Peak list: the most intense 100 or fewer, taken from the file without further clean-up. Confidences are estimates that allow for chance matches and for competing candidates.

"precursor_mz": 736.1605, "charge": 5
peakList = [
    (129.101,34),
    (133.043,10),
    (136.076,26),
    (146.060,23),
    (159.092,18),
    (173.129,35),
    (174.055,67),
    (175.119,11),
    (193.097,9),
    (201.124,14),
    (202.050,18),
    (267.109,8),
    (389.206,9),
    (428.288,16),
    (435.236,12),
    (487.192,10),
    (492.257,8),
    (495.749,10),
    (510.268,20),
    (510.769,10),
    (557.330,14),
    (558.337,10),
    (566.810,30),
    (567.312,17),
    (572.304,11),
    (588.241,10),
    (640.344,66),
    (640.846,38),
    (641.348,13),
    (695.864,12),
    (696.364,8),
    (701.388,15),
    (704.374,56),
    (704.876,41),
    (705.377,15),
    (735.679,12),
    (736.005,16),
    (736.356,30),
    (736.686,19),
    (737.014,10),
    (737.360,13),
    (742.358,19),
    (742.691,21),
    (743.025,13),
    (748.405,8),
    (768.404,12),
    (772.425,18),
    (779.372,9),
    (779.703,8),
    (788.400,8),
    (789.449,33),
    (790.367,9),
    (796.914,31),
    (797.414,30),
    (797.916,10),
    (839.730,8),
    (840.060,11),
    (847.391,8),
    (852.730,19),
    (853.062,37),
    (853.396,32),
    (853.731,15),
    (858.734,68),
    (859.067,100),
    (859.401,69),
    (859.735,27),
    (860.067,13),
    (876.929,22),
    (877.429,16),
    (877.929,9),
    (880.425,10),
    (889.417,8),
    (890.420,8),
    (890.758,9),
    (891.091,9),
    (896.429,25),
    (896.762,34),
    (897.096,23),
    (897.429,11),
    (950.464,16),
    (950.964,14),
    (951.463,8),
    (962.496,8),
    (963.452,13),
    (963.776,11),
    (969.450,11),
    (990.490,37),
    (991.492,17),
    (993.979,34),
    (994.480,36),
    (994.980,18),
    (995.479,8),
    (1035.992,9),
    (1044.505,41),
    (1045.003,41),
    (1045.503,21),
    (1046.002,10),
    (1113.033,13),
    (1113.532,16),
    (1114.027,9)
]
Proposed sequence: SLKVESGAW(diox)IGYEHTSFC(cam)GQQFILERGEYPR (prob. 90%)
Mods: dioxidation on W9 and carbamidomethylation on C18; Monoisotopic mass: 3675.7416 Da; Error: +6.7 ppm; Matched intensity: 74%; Protein: Beta-crystallin A3 (CRYBA1, P05813); Organism: Homo sapiens; Observed mass: 3675.766 Da
Explained peaks: 133.043 = C(cam) immonium, 136.076 = Y immonium, 159.092 = W immonium, 173.129 = a2, 175.119 = y1, 201.124 = b2, 267.109 = internal-EH, 389.206 = y6^2, 428.288 = b4, 435.236 = y3, 487.192 = internal-GYEH, 495.749 = b9^2, 510.268 = y8^2, 510.769 = y8^2 isotope, 557.330 = b5, 558.337 = b5 isotope, 566.810 = y9^2, 567.312 = y9^2 isotope, 640.344 = y10^2, 640.846 = y10^2 isotope, 641.348 = y10^2 2nd isotope, 695.864 = y11-NH3^2, 696.364 = y11-NH3^2 isotope, 701.388 = b7, 704.374 = y11^2, 704.876 = y11^2 isotope, 705.377 = y11^2 2nd isotope, 742.358 = y18^3, 742.691 = y18^3 isotope, 743.025 = y18^3 2nd isotope, 768.404 = y12^2, 772.425 = b8, 788.400 = y13-NH3^2, 796.914 = y13^2, 797.414 = y13^2 isotope, 797.916 = y13^2 2nd isotope, 839.730 = y20^3, 840.060 = y20^3 isotope, 858.734 = y21^3, 859.067 = y21^3 isotope, 859.401 = y21^3 2nd isotope, 859.735 = y21^3 3rd isotope, 876.929 = y14^2, 877.429 = y14^2 isotope, 877.929 = y14^2 2nd isotope, 880.425 = b16-H2O^2, 889.417 = b16^2, 896.429 = y22^3, 896.762 = y22^3 isotope, 897.096 = y22^3 2nd isotope, 897.429 = y22^3 3rd isotope, 950.464 = y15^2, 950.964 = y15^2 isotope, 951.463 = y15^2 2nd isotope, 962.496 = a9, 990.490 = b9, 991.492 = b9 isotope, 993.979 = y16^2, 994.480 = y16^2 isotope, 994.980 = y16^2 2nd isotope, 995.479 = y16^2 3rd isotope, 1035.992 = y17-NH3^2, 1044.505 = y17^2, 1045.003 = y17^2 isotope, 1045.503 = y17^2 2nd isotope, 1046.002 = y17^2 3rd isotope, 1113.033 = y18^2, 1113.532 = y18^2 isotope, 1114.027 = y18^2 2nd isotope

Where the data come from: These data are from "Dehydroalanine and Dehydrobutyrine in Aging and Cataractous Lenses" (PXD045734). The sample was sourced from Homo sapiens. Proteins were proteolysed with trypsin. Data were collected with HCD fragmentation on Q Exactive.